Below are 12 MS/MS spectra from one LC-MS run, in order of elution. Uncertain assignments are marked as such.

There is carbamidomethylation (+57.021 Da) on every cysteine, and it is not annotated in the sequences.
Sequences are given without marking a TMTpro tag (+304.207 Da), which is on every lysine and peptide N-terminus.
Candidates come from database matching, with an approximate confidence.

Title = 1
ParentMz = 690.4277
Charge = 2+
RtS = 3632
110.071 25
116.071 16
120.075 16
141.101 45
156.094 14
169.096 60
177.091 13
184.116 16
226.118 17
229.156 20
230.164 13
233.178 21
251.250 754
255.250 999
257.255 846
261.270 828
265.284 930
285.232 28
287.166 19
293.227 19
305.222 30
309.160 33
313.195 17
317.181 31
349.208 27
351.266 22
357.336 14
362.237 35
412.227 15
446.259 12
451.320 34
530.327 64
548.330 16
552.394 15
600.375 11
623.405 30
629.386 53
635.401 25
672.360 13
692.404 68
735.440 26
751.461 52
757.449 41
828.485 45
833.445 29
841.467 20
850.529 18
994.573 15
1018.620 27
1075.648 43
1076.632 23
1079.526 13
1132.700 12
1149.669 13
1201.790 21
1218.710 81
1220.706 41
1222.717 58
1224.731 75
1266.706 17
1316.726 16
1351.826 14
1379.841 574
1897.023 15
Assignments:
451.32: y1 +K
623.41: y3 +AT
751.46: y4 +Q
850.53: y5 +V
1018.62: y7 +PA
362.24: b1 +G
530.33: b3 +PA
629.39: b4 +V
757.45: b5 +Q
828.49: b6 +A
1379.84: precursor
Ranking: {"GPAVQATK": 0.90}
Formula: C49[13C]14H108N12[15N]4O17 | Precursor mass error: -1.5 ppm | Order not fixed by the main ion series: P2-A3

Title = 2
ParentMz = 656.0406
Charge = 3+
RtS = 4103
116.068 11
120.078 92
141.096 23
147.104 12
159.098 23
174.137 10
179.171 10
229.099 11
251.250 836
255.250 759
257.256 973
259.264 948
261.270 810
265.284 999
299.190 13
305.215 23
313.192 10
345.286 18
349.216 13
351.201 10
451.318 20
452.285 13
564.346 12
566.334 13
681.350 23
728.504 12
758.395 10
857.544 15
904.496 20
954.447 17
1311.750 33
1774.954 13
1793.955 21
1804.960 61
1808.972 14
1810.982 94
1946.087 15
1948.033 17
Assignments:
451.32: y1 +K
564.35: y4^2 +DEK
452.29: b1 +F
681.35: b3 +ND
954.45: b6 +GTD
758.40: b8^2 +EK
120.08: immonium F
305.22: intact tag
Ranking: {"FNDGTDEKK": 0.90}
Formula: C68[13C]21H143N15[15N]6O27 | Precursor mass error: +0.5 ppm | Order not fixed by the main ion series: N2-D3, G4-T5, E7-K8

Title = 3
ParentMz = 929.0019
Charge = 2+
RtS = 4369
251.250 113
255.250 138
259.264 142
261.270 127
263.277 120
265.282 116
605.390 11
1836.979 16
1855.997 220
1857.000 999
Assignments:
605.39: y3 +GPK
1857.00: precursor
Ranking: {"QGISSMQESGPK": 0.60}

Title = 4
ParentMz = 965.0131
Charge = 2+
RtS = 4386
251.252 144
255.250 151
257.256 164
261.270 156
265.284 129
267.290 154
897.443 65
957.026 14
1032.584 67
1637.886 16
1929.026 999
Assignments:
1032.58: y6
897.44: b6
1929.03: precursor
Ranking: {"STTTSDPPNICK": 0.60}

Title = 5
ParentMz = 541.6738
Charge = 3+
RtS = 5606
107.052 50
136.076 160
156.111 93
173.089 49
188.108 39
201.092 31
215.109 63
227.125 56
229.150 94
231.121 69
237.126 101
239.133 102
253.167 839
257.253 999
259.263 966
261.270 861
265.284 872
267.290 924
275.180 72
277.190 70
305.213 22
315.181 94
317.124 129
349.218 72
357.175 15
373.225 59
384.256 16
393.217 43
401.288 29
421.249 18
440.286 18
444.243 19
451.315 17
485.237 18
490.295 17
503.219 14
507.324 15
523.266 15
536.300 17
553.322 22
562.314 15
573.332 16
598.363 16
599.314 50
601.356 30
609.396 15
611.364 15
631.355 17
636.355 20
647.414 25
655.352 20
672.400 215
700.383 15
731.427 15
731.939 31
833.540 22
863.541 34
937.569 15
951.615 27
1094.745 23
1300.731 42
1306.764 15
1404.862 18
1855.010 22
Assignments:
401.29: y3 +LLR
601.36: y5 +AE
672.40: y6 +A
951.62: b3 +KVD
384.26: y3-NH3
305.21: intact tag
Ranking: {"KVDAAELLR": 0.90}
Formula: C60[13C]14H129N15[15N]4O20 | Precursor mass error: -1.0 ppm | Order not fixed by the main ion series: K1-D3, A5-E6, L7-R9

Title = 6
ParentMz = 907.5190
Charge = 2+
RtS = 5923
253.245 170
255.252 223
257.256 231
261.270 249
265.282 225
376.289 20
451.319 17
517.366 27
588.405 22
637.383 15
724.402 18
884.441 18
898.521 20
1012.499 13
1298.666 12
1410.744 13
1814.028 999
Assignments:
451.32: y1 +K
637.38: y3 +GE
724.40: y4 +S
884.44: y5 +C
1012.50: y6 +Q
1410.74: y10
517.37: b2 +VI
588.41: b3 +A
376.29: a1
898.52: precursor-H2O^2
1814.03: precursor
Ranking: {"VIATLQCSGEK": 0.90}
Formula: C66[13C]14H138N16[15N]4O24S | Precursor mass error: -1.7 ppm | Order not fixed by the main ion series: T4-L5, G9-E10

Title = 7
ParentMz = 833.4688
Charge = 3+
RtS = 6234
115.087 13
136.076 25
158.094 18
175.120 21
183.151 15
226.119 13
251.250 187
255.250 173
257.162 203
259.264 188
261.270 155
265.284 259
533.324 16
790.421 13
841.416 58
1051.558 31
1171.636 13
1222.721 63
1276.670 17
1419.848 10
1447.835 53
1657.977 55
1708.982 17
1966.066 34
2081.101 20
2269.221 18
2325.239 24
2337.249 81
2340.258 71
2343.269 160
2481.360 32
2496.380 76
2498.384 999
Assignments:
175.12: y1 +R
841.42: y7
1051.56: y9 +PI
1276.67: y11 +PQ
1708.98: y12 +K
1966.07: y14 +QE
2081.10: y15 +D
533.32: b2 +ID
790.42: b4 +QE
1222.72: b5 +K
1447.84: b7 +PQ
1657.98: b9 +PI
158.09: y1-NH3
1419.85: a7
2498.38: precursor
136.08: immonium Y
Ranking: {"IDQEKPQPIPYVYGSR": 0.90}
Formula: C102[13C]14H182N24[15N]4O32 | Precursor mass error: +0.8 ppm | Order not fixed by the main ion series: Q3-E4, P6-Q7, P8-I9, P10-S15

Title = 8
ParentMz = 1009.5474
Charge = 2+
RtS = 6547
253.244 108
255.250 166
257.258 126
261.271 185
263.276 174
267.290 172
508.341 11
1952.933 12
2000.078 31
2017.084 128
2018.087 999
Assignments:
508.34: y2 +GK
2018.09: precursor
Ranking: {"LENCNYAVELGK": 0.45, "IENCNYAVELGK": 0.15}
Leucine and isoleucine cannot be told apart here.

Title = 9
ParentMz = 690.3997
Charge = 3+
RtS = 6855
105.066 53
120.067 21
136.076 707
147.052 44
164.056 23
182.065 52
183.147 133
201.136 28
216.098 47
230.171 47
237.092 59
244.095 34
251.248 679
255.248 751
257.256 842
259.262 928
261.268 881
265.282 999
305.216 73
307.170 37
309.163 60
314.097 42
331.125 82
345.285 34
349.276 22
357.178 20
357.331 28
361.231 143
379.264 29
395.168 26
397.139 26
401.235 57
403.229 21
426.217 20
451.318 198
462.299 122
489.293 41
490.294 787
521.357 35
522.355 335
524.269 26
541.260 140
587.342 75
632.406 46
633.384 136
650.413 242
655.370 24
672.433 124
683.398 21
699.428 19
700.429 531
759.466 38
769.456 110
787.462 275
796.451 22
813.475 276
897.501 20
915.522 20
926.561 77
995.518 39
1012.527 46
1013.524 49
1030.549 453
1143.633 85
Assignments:
451.32: y1 +K
522.36: y2 +A
650.41: y3 +Q
813.48: y4 +Y
926.56: y5 +L
490.29: b2 +GQ
587.34: b3 +P
700.43: b4 +L
787.46: b5 +S
915.52: b6 +Q
1030.55: b7 +D
1143.63: b8 +L
632.41: y3-H2O
633.38: y3-NH3
796.45: y4-NH3
683.40: b4-NH3
769.46: b5-H2O
897.50: b6-H2O
1012.53: b7-H2O
1013.52: b7-NH3
462.30: a2
672.43: a4
759.47: a5
216.10: internal SQ
331.13: internal SQD
357.18: internal QDL
541.26: internal PLSQD
136.08: immonium Y
305.22: intact tag
Ranking: {"GQPLSQDLLYQAK": 0.99}
Formula: C81[13C]14H155N19[15N]4O27 | Precursor mass error: -2.0 ppm | Order not fixed by the main ion series: G1-Q2

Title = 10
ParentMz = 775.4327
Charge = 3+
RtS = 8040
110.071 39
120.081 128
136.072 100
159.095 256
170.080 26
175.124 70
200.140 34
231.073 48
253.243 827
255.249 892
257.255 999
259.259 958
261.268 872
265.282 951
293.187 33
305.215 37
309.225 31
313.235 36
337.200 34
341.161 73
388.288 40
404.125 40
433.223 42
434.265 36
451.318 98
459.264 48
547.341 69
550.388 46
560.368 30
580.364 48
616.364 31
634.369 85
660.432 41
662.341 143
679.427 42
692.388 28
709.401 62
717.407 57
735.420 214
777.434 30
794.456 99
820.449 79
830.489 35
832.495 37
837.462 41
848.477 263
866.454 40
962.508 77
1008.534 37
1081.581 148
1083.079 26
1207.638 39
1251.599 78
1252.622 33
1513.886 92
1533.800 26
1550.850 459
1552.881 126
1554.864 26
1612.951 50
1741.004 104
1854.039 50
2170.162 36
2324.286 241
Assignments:
451.32: y1 +K
550.39: y2 +V
679.43: y3 +E
794.46: y4 +D
662.34: b3 +DQN
777.43: y4-NH3
305.22: intact tag
Ranking: {"DQNWLLQSQLDEVK": 0.90}
Formula: C91[13C]14H168N22[15N]4O32 | Precursor mass error: +4.0 ppm | Order not fixed by the main ion series: D1-N3, W4-L10

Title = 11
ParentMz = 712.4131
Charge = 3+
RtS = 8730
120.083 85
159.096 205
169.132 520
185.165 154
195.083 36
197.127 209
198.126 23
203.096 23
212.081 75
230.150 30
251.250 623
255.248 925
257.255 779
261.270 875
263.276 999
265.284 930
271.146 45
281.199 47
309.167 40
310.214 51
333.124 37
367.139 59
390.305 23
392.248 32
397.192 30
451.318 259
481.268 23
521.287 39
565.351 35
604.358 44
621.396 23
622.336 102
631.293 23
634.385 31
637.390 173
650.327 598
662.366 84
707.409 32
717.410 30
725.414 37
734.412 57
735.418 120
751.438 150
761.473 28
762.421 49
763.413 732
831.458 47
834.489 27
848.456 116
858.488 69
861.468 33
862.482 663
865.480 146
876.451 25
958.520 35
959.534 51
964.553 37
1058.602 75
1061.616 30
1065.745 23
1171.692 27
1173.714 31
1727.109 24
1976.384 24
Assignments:
451.32: y1 +K
637.39: y2 +W
751.44: y3 +N
865.48: y4 +N
964.55: y5 +V
392.25: b1 +S
521.29: b2 +E
650.33: b3 +E
763.41: b4 +I
862.48: b5 +V
959.53: b6 +P
1058.60: b7 +V
1171.69: b8 +L
734.41: y3-NH3
848.46: y4-NH3
622.34: a3
735.42: a4
834.49: a5
310.21: internal IVP
Ranking: {"SEEIVPVLVNNWK": 0.99}
Formula: C86[13C]14H161N19[15N]4O27 | Precursor mass error: -5.1 ppm | Order not fixed by the main ion series: none

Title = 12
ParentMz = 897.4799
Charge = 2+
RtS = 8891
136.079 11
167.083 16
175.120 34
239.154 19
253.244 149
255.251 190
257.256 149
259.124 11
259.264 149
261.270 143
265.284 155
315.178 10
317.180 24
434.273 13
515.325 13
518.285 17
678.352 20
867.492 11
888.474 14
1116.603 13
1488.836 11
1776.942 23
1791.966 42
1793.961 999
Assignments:
175.12: y1 +R
515.33: y4 +ILN
1116.60: y9
678.35: b3 +QMN
888.47: precursor-H2O^2
1793.96: precursor
Ranking: {"QMNPFIEDILNR": 0.90}
Formula: C73[13C]7H129N19[15N]2O23S | Precursor mass error: -0.8 ppm | Order not fixed by the main ion series: Q1-N3, P4-D8, I9-N11

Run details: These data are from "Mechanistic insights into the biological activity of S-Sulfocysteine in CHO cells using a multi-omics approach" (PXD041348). The sample was obtained from Cricetulus griseus. Sample conditions: run type: fraction series; strain: CHO-K1 GS; material: cells; extract: tryptic peptides, high pH reversed-phase fraction; fraction: fraction 3. Proteins were proteolysed with trypsin. Spectrometer: timsTOF Pro.